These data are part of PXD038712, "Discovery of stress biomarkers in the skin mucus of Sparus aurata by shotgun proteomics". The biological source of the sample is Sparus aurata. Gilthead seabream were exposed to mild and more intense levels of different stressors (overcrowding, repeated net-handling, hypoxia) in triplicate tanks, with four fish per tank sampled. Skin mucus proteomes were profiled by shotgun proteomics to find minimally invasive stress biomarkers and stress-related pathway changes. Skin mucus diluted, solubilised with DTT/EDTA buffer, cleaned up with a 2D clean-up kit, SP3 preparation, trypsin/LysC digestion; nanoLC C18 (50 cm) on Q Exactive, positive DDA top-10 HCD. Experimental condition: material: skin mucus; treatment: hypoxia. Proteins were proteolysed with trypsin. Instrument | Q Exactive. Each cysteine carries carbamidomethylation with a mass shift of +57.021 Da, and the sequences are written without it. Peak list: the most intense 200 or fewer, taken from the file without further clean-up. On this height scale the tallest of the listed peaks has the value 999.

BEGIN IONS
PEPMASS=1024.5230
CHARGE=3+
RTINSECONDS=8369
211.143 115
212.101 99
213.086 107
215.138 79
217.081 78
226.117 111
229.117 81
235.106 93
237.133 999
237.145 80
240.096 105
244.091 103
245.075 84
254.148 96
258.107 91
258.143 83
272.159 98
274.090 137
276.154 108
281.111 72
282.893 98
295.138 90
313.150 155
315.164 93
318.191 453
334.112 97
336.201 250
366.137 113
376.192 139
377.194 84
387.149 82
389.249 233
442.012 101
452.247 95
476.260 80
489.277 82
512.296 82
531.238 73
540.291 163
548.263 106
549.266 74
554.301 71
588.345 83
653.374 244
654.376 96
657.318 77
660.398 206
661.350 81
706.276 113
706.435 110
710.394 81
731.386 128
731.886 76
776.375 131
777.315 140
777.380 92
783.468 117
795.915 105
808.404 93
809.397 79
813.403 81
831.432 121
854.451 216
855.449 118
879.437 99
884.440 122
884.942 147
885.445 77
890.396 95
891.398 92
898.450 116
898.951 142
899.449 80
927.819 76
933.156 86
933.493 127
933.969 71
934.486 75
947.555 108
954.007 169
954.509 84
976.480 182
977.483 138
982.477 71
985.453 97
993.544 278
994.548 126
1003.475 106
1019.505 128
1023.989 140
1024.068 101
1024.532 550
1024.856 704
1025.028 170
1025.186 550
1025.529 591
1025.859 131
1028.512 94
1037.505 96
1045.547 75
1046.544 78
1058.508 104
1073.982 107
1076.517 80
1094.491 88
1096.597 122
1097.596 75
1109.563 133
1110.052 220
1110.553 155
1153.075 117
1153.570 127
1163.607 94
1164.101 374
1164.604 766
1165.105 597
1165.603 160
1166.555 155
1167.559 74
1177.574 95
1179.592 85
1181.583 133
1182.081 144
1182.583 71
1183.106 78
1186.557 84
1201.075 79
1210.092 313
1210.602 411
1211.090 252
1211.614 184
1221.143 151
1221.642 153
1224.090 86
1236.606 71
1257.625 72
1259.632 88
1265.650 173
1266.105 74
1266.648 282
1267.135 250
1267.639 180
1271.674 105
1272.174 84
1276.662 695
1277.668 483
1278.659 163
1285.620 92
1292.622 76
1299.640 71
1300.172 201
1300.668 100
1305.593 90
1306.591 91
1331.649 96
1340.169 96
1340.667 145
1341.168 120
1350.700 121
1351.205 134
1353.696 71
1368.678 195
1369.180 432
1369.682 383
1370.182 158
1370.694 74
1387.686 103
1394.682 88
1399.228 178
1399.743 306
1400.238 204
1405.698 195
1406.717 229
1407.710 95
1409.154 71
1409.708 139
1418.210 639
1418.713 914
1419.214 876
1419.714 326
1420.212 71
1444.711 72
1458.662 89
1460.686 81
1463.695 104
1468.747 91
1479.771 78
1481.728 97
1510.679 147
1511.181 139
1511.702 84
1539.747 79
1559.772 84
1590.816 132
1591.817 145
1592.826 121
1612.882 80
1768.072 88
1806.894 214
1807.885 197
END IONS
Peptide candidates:
* HVVGFLGGSPSQVSEGKEPADFWSALGGKK (near certain, 99%)
Modifications: none
Elemental formula: C139H211N37O42
Monoisotopic mass: 3070.5512 Da
Share of listed intensity explained: 43%
Cleavages seen: 17 of 29
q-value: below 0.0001
Protein's organism: Sparus aurata
Observed mass: 3070.547 Da
Ion assignments:
- 237.133: b2
- 1418.713: y28++ isotope
- 1419.214: y28++ 2nd isotope
- 1276.662: y12
- 1418.210: y28++
- 1277.668: y12 isotope
- 318.191: b3-H2O
- 1369.180: y27++ isotope
- 1210.602: y24++ isotope
- 1369.682: y27++ 2nd isotope
- 1419.714: y28++ 3rd isotope
- 1210.092: y24++
- 1266.648: y25++
- 993.544: y9
- 336.201: b3
- 653.374: b6
- 389.249: y4
- 854.451: b9
- 1806.894: y17
- 660.398: y7
- 1807.885: y17 isotope
- 1405.698: y13
- 1368.678: y27++
- 1265.650: b13
- 540.291: b5
- 1370.182: y27++ 3rd isotope
- 313.150: PSQ internal
- 1591.817: y15 isotope
- 1340.667: y26++ isotope
- 1182.081: y23++ isotope
- 898.951: b18++ isotope
- 1409.708: y28-NH3++
- 1181.583: y23++
- 1109.563: y21++
- 1590.816: y15
- 1153.570: y22++ isotope
- 994.548: y9 isotope
- 1592.826: y15 2nd isotope
- 1341.168: y26++ 2nd isotope
- 855.449: b9 isotope
- 1153.075: y22++
- 898.450: b18++
- 795.915: y15++
- 1387.686: y13-H2O
- 272.159: SAL internal
- 1481.728: b15
- 654.376: b6 isotope
- 1340.169: y26++
- 254.148: SAL-H2O internal
- 1331.649: y26-NH3++
- 315.164: SQV internal
- 1285.620: b25++
- 295.138: PSQ-H2O internal
- 1259.632: y12-NH3
- 258.143: KE internal
- 512.296: a5
- 710.394: b7
- 476.260: b10++
- 899.449: b18++ 2nd isotope
- 1201.075: y24-H2O++
- 217.081: SE internal
- 1257.625: y25-H2O++
- 1182.583: y23++ 2nd isotope